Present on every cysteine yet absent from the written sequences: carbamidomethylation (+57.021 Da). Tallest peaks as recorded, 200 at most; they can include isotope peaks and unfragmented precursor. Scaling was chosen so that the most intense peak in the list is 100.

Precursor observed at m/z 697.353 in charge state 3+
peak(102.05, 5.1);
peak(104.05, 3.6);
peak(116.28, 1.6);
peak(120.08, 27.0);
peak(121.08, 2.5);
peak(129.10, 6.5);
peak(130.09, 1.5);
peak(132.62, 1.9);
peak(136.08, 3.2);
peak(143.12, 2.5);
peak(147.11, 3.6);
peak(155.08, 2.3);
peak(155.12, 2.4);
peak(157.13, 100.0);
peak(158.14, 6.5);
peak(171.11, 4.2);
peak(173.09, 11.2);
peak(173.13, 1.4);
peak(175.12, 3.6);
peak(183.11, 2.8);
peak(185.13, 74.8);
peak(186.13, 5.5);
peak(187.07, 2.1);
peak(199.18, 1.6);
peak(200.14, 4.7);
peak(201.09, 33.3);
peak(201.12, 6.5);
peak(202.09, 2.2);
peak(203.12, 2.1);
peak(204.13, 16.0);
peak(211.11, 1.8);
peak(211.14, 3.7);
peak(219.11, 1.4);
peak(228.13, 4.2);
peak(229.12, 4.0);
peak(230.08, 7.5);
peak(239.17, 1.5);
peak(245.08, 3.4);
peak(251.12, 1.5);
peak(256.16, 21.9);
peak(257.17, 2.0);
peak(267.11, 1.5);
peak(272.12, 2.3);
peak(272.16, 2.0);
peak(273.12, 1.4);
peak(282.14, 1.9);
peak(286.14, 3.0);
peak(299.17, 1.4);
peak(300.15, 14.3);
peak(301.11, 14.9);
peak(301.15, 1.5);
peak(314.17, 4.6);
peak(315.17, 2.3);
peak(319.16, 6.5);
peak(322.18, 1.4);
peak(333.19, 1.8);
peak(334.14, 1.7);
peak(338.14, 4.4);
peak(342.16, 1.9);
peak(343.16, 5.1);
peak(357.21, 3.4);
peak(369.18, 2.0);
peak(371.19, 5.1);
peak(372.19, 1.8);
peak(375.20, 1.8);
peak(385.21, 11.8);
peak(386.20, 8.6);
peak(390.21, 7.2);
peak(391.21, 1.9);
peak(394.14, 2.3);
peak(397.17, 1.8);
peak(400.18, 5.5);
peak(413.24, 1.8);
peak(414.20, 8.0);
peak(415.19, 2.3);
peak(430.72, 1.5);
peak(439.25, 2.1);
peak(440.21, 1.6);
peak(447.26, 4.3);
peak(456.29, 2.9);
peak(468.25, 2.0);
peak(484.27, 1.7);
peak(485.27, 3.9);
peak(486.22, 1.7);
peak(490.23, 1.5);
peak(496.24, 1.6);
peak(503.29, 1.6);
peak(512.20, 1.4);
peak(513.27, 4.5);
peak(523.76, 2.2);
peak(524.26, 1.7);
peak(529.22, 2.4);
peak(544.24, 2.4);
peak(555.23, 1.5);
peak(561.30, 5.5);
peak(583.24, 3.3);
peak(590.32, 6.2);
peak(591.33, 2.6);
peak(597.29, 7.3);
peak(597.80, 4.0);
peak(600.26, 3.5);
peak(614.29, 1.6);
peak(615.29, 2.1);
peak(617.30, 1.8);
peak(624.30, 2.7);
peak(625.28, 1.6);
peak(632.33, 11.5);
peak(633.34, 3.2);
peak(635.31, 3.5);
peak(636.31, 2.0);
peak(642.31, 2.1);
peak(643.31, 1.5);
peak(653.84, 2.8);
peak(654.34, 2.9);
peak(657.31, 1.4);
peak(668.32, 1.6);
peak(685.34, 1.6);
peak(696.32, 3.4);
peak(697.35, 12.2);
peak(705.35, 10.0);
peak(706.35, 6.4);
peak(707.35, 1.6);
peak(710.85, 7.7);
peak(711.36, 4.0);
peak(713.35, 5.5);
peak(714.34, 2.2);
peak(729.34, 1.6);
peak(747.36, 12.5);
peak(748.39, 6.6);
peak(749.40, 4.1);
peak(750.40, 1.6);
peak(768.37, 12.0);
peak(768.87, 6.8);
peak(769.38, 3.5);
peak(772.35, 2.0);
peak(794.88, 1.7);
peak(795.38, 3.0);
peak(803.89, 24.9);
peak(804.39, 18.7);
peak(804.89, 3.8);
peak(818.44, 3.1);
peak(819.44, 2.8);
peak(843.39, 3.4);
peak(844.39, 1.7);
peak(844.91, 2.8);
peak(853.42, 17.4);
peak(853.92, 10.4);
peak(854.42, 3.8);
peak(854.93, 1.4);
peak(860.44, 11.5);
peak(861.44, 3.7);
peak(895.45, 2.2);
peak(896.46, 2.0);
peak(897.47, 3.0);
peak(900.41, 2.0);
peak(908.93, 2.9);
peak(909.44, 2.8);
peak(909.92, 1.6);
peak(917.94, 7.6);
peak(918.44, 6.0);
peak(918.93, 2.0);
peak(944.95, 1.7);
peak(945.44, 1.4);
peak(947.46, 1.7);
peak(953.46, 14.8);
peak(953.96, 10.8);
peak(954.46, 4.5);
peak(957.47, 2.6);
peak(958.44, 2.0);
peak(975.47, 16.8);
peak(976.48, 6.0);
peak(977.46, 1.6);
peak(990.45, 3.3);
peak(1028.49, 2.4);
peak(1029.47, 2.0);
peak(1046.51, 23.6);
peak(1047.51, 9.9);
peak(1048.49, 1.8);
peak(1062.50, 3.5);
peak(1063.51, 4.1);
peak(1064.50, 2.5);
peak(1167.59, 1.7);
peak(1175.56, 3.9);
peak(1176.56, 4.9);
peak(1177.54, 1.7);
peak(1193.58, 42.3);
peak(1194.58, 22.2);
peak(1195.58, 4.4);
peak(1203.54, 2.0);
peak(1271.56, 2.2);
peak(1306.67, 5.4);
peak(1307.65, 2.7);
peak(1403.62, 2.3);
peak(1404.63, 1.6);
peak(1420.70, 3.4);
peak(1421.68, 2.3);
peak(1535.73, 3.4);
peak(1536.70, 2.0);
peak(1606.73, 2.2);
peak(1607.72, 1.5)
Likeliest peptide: ALAEVADNIFADLDANKDGK (99%)
Theoretical neutral mass: 2089.0328 Da | Share of listed intensity explained: 77% | Cleavages seen: 18 of 19 | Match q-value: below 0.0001 | Taxon: Marchantia polymorpha | Observed mass: 2089.037 Da
Peak assignments: immonium E at 102.05 | immonium F at 120.08 | immonium F 13C at 121.08 | y1-H2O at 129.10 | y1-NH3 at 130.09 | internal VA-CO at 143.12 | y1 at 147.11 | a2 at 157.13 | a2 13C at 158.14 | internal VA at 171.11 | internal AE-CO at 173.09 | b2 at 185.13 | b2 13C at 186.13 | internal AD at 187.07 | internal NI-CO at 200.14 | internal AE at 201.09 | internal EV-CO at 201.12 | internal AE 13C at 202.09 | y2 at 204.13 | internal EV-H2O at 211.11 | internal FA at 219.11 | internal NI at 228.13 | internal EV at 229.12 | internal DN at 230.08 | b3 at 256.16 | b3 13C at 257.17 | internal AEV-H2O at 282.14 | internal VAD at 286.14 | internal AEV at 300.15 | internal ADN at 301.11 | y3-H2O at 301.15 | internal LAE at 314.17 | y3 at 319.16 | internal FAD at 334.14 | internal DNI at 343.16 | a4 at 357.21 | internal AEVA at 371.19 | internal AEVA 13C at 372.19 | internal NIF at 375.20 | b4 at 385.21 | internal VADN at 400.18 | internal LAEV at 413.24 | internal ADNI at 414.20 | y8++ at 430.72 | y4 at 447.26 | b5 at 484.27 | internal DNIF at 490.23 | y10++ at 523.76 | y10++ 13C at 524.26 | y5 at 561.30 | y11++ at 597.29 | y11++ 13C at 597.80 | y6 at 632.33 | y6 13C at 633.34 | y12++ at 653.84 | y12++ 13C at 654.34 | prec+++ at 697.35 | y13++ at 710.85 | y13++ 13C at 711.36 | y7 at 747.36 | y14++ at 768.37 | y14++ 13C at 768.87 | y15-H2O++ at 794.88 | y15-H2O++ 13C at 795.38 | y15++ at 803.89 | y15++ 13C at 804.39 | y15++ 13C2 at 804.89 | y16-NH3++ at 844.91 | y16++ at 853.42 | y16++ 13C at 853.92 | y16++ 13C2 at 854.42 | y16++ 13C3 at 854.93 | y8 at 860.44 | y8 13C at 861.44 | b9 at 897.47 | y17-H2O++ at 908.93 | y17-H2O++ 13C at 909.44 | y17++ at 917.94 | y17++ 13C at 918.44 | y18-NH3++ at 944.95 | y18-NH3++ 13C at 945.44 | y18++ at 953.46 | y18++ 13C at 953.96 | y18++ 13C2 at 954.46 | y9-H2O at 957.47 | y9-NH3 at 958.44 | y9 at 975.47 | y9 13C at 976.48 | y10-H2O at 1028.49 | y10-NH3 at 1029.47 | y10 at 1046.51 | y10 13C at 1047.51 | y11-H2O at 1175.56 | y11-NH3 at 1176.56 | y11 at 1193.58 | y11 13C at 1194.58 | y11 13C2 at 1195.58 | y12 at 1306.67 | y13 at 1420.70 | y14 at 1535.73

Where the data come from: The biological source of the sample is Marchantia polymorpha. The digest was prepared with trypsin. Fragmentation was carried out by HCD, with Q Exactive Plus as the instrument.